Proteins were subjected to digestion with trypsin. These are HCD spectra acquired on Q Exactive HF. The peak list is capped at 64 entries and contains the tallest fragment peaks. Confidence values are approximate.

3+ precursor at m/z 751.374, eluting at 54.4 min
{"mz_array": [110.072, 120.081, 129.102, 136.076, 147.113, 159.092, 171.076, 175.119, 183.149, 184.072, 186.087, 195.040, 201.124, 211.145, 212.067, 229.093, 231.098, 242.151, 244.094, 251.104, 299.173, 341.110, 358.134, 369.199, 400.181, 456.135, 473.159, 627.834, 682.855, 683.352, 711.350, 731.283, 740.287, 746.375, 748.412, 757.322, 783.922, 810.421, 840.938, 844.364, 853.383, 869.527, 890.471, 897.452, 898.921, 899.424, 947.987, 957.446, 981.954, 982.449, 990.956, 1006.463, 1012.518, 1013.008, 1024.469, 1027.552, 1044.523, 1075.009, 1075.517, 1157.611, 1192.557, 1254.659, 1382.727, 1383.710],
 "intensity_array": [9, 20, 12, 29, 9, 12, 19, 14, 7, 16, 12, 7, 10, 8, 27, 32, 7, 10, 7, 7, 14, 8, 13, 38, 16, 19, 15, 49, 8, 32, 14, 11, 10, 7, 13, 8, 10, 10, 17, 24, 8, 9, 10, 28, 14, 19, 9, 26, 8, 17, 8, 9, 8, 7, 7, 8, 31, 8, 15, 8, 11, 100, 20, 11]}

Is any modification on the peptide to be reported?
Yes (carbamidomethylation on H18).

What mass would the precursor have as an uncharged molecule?
From (m/z − 1.00728) × 3 we get 2251.100 Da.

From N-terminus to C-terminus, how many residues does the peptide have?
Length: 19 residues.

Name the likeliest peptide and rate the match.
1. NNEDVNAIQPLFSVNIDH(cam)R, probable, 90%

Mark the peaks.
| m/z | ion |
|---|---|
| 175.12 | y1 |
| 369.20 | y2 |
| 711.35 | y5 |
| 810.42 | y6 |
| 897.45 | y7 |
| 1044.52 | y8 |
| 1157.61 | y9 |
| 1254.66 | y10 |
| 627.83 | y10(2+) |
| 1382.73 | y11 |
| 748.41 | y12(2+) |
| 783.92 | y13(2+) |
| 840.94 | y14(2+) |
| 890.47 | y15(2+) |
| 947.99 | y16(2+) |
| 1012.52 | y17(2+) |
| 229.09 | b2 |
| 358.13 | b3 |
| 473.16 | b4 |
| 757.32 | b7 |
| 682.86 | y11-18(2+) |
| 683.35 | y11-17(2+) |
| 212.07 | b2-17 |
| 341.11 | b3-17 |
| 456.14 | b4-17 |
| 740.29 | b7-17 |
| 853.38 | b8-17 |
| 183.15 | internal-PL-28 |
| 186.09 | internal-NA |
| 211.15 | internal-PL |
| 242.15 | internal-IQ |
| 244.09 | internal-NE |
| 299.17 | internal-NAI |
| 400.18 | internal-DVNA |
| 110.07 | Imm-H |
| 120.08 | Imm-F |

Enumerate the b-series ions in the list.
b2, b3, b4 and b7.